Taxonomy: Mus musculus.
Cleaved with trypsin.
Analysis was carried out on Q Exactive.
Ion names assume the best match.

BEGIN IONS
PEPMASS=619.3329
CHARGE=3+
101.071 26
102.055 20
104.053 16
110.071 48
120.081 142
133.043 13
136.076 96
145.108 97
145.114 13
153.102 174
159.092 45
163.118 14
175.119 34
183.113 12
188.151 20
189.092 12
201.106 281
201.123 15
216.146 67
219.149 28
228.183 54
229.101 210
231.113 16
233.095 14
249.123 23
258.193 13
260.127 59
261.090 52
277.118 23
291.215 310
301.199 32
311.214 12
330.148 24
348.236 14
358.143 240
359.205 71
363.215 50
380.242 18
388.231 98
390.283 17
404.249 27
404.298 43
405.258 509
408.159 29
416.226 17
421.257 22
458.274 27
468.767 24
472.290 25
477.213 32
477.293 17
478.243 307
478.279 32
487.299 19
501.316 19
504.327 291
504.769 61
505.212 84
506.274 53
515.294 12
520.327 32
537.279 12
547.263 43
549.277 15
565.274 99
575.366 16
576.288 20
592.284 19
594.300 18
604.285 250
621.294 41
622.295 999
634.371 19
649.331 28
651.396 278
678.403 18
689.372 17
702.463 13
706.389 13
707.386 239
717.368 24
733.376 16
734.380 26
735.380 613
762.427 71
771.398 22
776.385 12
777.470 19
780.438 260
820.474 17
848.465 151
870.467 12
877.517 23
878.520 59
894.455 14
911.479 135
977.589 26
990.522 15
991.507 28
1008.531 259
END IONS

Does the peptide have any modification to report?
Yep: an iTRAQ 4-plex tag on the N-terminus and an iTRAQ 4-plex tag on K14.

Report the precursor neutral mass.
1854.977 Da, obtained as 3 × (m/z − 1.00728).

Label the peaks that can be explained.
y1 +K[iTRAQ4plex] 291.22
y2 +N 405.26
y3 +V 504.33
y4 +F 651.40
y5 +E 780.44
y6 +M 911.48
y7 +P 1008.53
y7^2 504.77
b1 +[iTRAQ4plex]-A 216.15
b2 +F 363.22
b3 +D 478.24
b4 +S 565.27
b5 +G 622.30
b6 +I 735.38
b7 +I 848.47
y2-NH3 388.23
y3-NH3 487.30
y4-NH3 634.37
y5-H2O 762.43
y6-NH3 894.46
y7-H2O 990.52
y7-NH3 991.51
b4-H2O 547.26
b5-H2O 604.29
b6-H2O 717.37
a1 188.15
a4 537.28
a5 594.30
a6 707.39
a7 820.47
int. PM-CO 201.11
int. PM 229.10
int. ME-CO 233.10
int. EF-CO 249.12
int. ME 261.09
int. EF 277.12
int. PME 358.14
int. MEF 408.16
int. PMEF 505.21
immonium E 102.06
immonium M 104.05
immonium F 120.08
cleaved tag 145.11

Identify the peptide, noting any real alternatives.
[iTRAQ4plex]-AFDSGIIPMEFVNK[iTRAQ4plex]
P(correct): 99%

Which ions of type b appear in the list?
b1, b2, b3, b4, b5, b6 and b7.

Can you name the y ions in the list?
y1, y2, y3, y4, y5, y6 and y7.

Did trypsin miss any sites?
Missed sites: 0.

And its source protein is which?
ATP-citrate synthase (Acly, Q91V92), residues 939 to 952.